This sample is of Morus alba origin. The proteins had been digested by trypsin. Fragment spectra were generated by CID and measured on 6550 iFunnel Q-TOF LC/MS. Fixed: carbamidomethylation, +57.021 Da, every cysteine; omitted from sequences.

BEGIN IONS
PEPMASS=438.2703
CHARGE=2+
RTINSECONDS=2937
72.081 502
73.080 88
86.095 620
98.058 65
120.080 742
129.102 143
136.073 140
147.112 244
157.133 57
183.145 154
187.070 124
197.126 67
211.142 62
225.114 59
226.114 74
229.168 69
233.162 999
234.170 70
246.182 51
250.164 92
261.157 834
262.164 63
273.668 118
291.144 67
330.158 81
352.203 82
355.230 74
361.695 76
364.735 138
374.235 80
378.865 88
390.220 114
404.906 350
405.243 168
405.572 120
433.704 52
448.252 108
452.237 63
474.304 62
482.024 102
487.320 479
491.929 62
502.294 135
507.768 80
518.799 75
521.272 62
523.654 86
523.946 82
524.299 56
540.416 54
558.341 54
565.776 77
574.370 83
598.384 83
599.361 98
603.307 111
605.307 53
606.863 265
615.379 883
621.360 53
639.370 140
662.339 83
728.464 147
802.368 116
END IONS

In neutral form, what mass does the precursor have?
M = (m/z − 1.00728) × 2 = 874.526 Da.

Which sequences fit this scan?
FLQLQVK
Estimated confidence: high, 99%

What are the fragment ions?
{"y1 +K": 147.112, "y2 +V": 246.182, "y3 +Q": 374.235, "y4 +L": 487.320, "y5 +Q": 615.379, "y6 +L": 728.464, "y6 2+": 364.735, "b2 +FL": 261.157, "b4 +QL": 502.294, "y1-H2O": 129.102, "a2": 233.162, "a4": 474.304, "internal LQL": 355.230, "immonium V": 72.081, "immonium L/I": 86.095, "immonium F": 120.080}

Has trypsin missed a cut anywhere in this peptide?
No site was missed.

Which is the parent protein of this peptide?
BHLH domain-containing protein (L484_002940, W9QTC8, Morus notabilis), residues 322 to 328; number of other genes with the same peptide: 2.

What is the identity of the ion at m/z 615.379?
m/z 615.379 is due to y5, that is, the last 5 residues (QLQVK), charge 1+.

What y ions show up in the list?
y1, y2, y3, y4, y5 and y6.